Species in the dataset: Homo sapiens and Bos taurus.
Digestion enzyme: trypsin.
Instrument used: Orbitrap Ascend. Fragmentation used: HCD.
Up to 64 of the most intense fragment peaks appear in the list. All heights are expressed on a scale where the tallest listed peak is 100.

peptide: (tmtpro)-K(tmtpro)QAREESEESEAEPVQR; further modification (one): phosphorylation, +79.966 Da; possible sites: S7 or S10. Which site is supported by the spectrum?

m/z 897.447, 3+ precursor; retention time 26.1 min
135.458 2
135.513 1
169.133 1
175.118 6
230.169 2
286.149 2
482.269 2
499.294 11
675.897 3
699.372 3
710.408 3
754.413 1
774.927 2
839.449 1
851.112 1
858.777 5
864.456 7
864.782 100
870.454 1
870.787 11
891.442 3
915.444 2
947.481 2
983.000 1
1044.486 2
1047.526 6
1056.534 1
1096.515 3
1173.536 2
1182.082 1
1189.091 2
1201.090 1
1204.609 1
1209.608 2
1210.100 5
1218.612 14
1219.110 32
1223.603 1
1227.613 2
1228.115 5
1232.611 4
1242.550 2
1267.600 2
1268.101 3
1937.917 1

y8+ at 915.444, y9+ at 1044.486 and y10+ at 1173.536 will fit S7 but will not fit S10. S7 bears the modification, and the peptide is (tmtpro)-K(tmtpro)QAREES(ph)EESEAEPVQR.

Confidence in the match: 99%
Ion assignments: y1+ (175.118), y4+ (499.294), y6+ (699.372), y8+ (915.444), y9+ (1044.486), y10+ (1173.536), b6++ (675.897), b13++ (1096.515), y2-NH3+ (286.149), y4-NH3+ (482.269), y11-H3PO4+ (1242.550), b7-H3PO4++ (710.408), b8-H3PO4++ (774.927), b9-H3PO4++ (839.449), b11-H3PO4++ (947.481), b12-H3PO4++ (983.000), b13-H3PO4++ (1047.526), b16-H3PO4++ (1209.608), p-H3PO4+++ (864.782), p-H2O+++ (891.442), b16-H3PO4++ isotope (1210.100)